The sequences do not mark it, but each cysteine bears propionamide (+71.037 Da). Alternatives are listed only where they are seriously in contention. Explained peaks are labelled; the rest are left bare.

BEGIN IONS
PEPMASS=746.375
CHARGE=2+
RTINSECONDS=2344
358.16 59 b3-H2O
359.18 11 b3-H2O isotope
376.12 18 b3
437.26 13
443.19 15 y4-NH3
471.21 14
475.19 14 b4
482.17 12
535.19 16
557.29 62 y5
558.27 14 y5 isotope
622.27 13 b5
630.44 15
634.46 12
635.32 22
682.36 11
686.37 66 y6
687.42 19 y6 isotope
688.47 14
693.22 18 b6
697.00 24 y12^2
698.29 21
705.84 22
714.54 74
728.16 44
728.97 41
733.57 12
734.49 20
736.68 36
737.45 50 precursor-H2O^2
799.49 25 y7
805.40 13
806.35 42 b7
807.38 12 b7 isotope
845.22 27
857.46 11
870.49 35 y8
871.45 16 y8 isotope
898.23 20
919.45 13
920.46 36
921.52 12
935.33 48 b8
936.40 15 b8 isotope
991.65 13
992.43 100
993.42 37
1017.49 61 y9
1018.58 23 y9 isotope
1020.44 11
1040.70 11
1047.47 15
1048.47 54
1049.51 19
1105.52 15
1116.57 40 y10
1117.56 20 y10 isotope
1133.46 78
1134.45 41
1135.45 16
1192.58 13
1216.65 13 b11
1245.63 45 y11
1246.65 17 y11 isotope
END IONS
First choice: VM[+15.9949]EVM[+15.9949]AIEPLAEK
Probability correct: 99%
Mods: oxidation on M2 and oxidation on M5
Chemical formula: C64H110N14O22S2
Calculated mass: 1490.7361 Da
Share of listed intensity explained: 45%
Bond coverage: 9 of 12
Order not fixed by the main ion series: P9-A11, E12-K13

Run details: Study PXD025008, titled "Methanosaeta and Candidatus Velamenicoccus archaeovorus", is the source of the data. The sample: run type: fraction series; organism: Methanosaeta and Candidatus Velamenicoccus archaeovorus (enrichment culture); material: cells; medium: methanogenic medium with limonene as carbon source; extract: 10 000 S pellet (10kS cells); fraction: gel slice 02. enzyme=trypsin. MS instrument: LTQ Orbitrap Velos | fragmentation: CID. Expect fragment mass errors of up to 0.5 m/z.